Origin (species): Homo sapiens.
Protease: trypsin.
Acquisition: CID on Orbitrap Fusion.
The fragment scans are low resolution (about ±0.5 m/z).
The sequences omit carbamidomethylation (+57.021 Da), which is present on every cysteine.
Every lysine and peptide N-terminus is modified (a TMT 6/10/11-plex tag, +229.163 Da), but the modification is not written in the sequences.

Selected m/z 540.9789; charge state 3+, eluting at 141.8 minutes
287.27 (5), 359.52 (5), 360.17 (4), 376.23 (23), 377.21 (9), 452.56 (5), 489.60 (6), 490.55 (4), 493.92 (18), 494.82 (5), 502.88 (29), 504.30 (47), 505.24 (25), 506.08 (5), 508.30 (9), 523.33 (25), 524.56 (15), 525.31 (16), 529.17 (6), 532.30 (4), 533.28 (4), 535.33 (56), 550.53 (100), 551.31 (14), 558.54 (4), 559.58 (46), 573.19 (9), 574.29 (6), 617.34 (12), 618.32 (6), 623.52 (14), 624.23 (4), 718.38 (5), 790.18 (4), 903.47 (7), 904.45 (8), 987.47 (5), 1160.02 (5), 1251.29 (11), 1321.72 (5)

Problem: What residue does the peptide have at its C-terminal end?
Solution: Lysine, symbol K.

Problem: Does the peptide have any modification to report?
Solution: No modification to report.

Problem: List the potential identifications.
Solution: DAMGWLTLQK (confident, 99%)

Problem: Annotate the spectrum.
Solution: y1+ at 376.23; b7-H2O++ at 493.92; b7++ at 502.88; y2+ at 504.30; prec-H2O+++ at 535.33; b8-H2O++ at 550.53; b8++ at 559.58; y3+ at 617.34; y3+ isotope at 618.32; b9++ at 623.52; y4+ at 718.38; b5+ at 790.18; b6+ at 903.47

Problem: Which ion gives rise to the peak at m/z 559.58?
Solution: The identity of the m/z 559.58 peak is b8++: the first 8 residues (DAMGWLTL), charge 2+.

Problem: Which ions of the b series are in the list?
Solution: b5, b6, b7, b8 and b9.

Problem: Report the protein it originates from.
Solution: Nesprin-2 (SYNE2, Q8WXH0), residues 301 to 310.